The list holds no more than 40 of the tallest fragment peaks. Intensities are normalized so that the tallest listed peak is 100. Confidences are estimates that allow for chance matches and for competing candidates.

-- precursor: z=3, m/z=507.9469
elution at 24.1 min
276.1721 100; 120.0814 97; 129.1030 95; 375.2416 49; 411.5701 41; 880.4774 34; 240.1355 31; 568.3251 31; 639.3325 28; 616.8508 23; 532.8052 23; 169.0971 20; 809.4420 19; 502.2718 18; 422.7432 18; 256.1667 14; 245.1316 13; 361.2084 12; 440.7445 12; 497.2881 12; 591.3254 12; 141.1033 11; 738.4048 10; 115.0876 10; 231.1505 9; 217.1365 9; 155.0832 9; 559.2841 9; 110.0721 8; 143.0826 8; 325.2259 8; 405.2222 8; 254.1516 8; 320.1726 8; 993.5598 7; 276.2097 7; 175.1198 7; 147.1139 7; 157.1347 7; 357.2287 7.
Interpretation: AAFPAAIAAVHAQAGR, probability 90%
Modified residues: none; Chemical formula: C68H108N22O18; Monoisotopic mass: 1520.8212 Da; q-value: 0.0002; Protein match: L-glutamate gamma-semialdehyde dehydrogenase (C3Y92_01280, A0A4V0YQD7); Observed mass: 1520.819 Da
Peaks accounted for:
imm. F	120.0814
y13+++	411.5701
y9	880.4774
int. PAA	240.1355
y12++	568.3251
y6	639.3325
y13++	616.8508
y11++	532.8052
int. PA	169.0971
y8	809.4420
y5	502.2718
int. AAI	256.1667
int. FP	245.1316
y9++	440.7445
y10++	497.2881
int. PA-CO	141.1033
y7	738.4048
a2	115.0876
int. FP-CO	217.1365
imm. H	110.0721
b2	143.0826
y8++	405.2222
y6++	320.1726
y10	993.5598
y1	175.1198

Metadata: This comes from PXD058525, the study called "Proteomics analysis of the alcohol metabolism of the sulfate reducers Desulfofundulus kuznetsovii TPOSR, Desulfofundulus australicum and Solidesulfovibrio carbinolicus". Label-free proteomics of sulfate-reducing bacteria grown on different alcohols as electron donors, with lactate as a non-alcohol control, to identify the alcohol dehydrogenases and aldehyde oxidoreductases used. Desulfofundulus kuznetsovii TPOSR was grown on methanol, ethanol, propanediols, butanol, pentanol and heptanol, with and without cobalt and vitamin B12. Desulfofundulus australicum and Solidesulfovibrio carbinolicus were grown on methanol, ethanol and lactate, in biological triplicates. The sample: material: cells; genotype: wild type; treatment: electron donor: ethanol; dose: 20 mM; medium: sulfate basal medium with cobalt and vitamin B12; time: mid-exponential phase. Protease: trypsin. These are HCD spectra acquired on Orbitrap Exploris 480.